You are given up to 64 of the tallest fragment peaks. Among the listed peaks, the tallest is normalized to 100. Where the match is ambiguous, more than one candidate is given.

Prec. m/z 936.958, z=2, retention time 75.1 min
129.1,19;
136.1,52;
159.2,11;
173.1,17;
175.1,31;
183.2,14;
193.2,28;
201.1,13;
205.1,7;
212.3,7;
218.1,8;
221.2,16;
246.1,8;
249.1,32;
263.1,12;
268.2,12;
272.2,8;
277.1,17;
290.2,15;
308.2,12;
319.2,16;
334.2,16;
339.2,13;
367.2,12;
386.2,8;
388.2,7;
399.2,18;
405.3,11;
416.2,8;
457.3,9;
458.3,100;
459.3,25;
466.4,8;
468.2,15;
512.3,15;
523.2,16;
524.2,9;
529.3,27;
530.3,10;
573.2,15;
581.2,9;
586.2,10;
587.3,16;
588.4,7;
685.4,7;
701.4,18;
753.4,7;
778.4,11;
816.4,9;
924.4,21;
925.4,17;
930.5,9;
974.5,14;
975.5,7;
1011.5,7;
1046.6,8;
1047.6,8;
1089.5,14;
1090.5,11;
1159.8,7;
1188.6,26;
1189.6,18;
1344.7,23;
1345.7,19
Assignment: FGNPLGVVDNSTVDPADR
Assignment confidence: 0.99
Other candidates: none close
Modifications: none; Formula: C80H125N23O29; Explained intensity: 45%; Bond coverage: 12 of 17; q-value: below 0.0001; Protein match: Thymidylate synthase (MSMEG_2744, A0QVY9); Protein positions: 18-35; Organism: Mycolicibacterium smegmatis; Measured neutral mass: 1871.901 Da
Peak labels:
y4 458.3
y1 175.1
b5 529.3
y11 1188.6
y4 isotope 459.3
y13 1344.7
y13 isotope 1345.7
b4-NH3 399.2
y11 isotope 1189.6
b3 319.2
y5 573.2
b5-NH3 512.3
y2 290.2
y9 974.5
y10 1089.5
y10 isotope 1090.5
b6 586.2
b5 isotope 530.3
b4 416.2
y2-H2O 272.2
a4 388.2
y9 isotope 975.5
b7 685.4
b2 205.1

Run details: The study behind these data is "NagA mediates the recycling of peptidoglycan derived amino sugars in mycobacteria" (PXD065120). The sample is from Mycolicibacterium smegmatis. Sample conditions: material: whole cells; medium: Middlebrook 7H9; time: mid-exponential phase (OD600 0.8); genotype: nagA deletion mutant. The proteins were cleaved with trypsin. MS/MS acquired on Orbitrap Fusion. Fragment tolerance: 0.5 m/z.